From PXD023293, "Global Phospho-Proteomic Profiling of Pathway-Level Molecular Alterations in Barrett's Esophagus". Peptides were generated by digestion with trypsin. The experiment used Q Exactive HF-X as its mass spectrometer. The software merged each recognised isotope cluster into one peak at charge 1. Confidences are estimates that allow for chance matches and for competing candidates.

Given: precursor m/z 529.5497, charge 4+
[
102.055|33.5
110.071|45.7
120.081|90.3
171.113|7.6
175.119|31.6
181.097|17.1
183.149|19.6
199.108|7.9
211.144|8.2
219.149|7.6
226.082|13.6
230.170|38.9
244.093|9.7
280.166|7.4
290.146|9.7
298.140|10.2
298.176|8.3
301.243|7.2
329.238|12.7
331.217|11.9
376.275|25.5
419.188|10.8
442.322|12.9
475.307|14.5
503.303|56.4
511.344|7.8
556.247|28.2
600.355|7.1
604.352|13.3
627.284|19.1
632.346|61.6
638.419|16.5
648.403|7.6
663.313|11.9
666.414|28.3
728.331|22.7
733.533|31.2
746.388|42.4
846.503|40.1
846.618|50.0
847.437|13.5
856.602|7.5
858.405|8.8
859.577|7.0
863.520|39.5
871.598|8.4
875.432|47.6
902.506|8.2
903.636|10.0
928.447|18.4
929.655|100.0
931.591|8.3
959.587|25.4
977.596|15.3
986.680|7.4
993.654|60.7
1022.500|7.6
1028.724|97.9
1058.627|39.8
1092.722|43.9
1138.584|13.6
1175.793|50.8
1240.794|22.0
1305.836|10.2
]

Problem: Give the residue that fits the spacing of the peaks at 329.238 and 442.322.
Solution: That is a gap of 113.084, so it matches leucine or isoleucine (L/I) (residue mass 113.084).

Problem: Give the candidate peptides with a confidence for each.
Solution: (tmt)-VISHPTLPISITAHEDR
Estimated probability: 99%

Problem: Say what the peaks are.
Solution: 102.055 (immonium E), 110.071 (immonium H), 175.119 (y1), 230.170 (intact tag), 280.166 (internal-PIS-H2O), 290.146 (y2), 298.176 (internal-PIS), 301.243 (a1), 329.238 (b1), 419.188 (y3), 442.322 (b2), 511.344 (b3-H2O), 556.247 (y4), 627.284 (y5), 638.419 (a4), 648.403 (b4-H2O), 666.414 (b4), 728.331 (y6), 846.503 (b6-H2O), 928.447 (y8), 959.587 (b7-H2O), 977.596 (b7), 1138.584 (y10)

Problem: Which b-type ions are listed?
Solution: b1, b2, b4 and b7.

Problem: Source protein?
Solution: Striatin (STRN, O43815), residues 670 to 686.